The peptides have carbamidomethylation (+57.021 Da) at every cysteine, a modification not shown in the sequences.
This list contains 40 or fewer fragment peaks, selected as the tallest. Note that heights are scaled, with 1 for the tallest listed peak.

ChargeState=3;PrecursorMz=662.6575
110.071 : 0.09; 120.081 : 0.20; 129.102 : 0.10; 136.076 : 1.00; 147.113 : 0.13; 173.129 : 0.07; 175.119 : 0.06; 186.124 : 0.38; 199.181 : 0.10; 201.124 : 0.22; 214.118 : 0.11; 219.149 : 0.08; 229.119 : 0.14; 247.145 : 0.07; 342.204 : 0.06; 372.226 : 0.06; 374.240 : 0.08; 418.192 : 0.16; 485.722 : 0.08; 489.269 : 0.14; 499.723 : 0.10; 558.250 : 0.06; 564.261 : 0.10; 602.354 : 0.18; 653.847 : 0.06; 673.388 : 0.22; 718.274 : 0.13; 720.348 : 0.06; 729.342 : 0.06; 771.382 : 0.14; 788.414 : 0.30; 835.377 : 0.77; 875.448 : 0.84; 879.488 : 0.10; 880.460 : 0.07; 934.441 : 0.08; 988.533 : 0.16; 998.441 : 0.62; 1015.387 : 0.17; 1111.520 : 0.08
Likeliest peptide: M[+15.9949]RPYVGDYLSDAIDNIK, 95%
Modifications: oxidation on M1; Intensity explained: 75%; Bond coverage: 11 of 16; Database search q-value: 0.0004; Neutral mass: 1984.951 Da; Residues whose order the peaks leave open: M1-Y4, V5-G6, N15-I16
Peak identities:
* 147.113 = y1 +K
* 374.240 = y3 +NI
* 489.269 = y4 +D
* 602.354 = y5 +I
* 673.388 = y6 +A
* 788.414 = y7 +D
* 875.448 = y8 +S
* 988.533 = y9 +L
* 564.261 = b4
* 720.348 = b6 +VG
* 835.377 = b7 +D
* 418.192 = b7(2+)
* 998.441 = b8 +Y
* 499.723 = b8(2+)
* 1111.520 = b9 +L
* 129.102 = y1-H2O
* 771.382 = y7-NH3
* 934.441 = b8-CH4SO
* 173.129 = int(LS-CO)
* 201.124 = int(LS)
* 229.119 = int(ID)
* 136.076 = imm(Y)

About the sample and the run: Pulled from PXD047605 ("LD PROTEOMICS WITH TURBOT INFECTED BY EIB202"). Sampled organism(s): Scophthalmus maximus. Conditions of this sample: material: liver lipid droplets; time: 48 hours post-injection; treatment: PBS injection (control). The proteins were cleaved with trypsin. Precursors were fragmented using HCD; instrument: Q Exactive HF.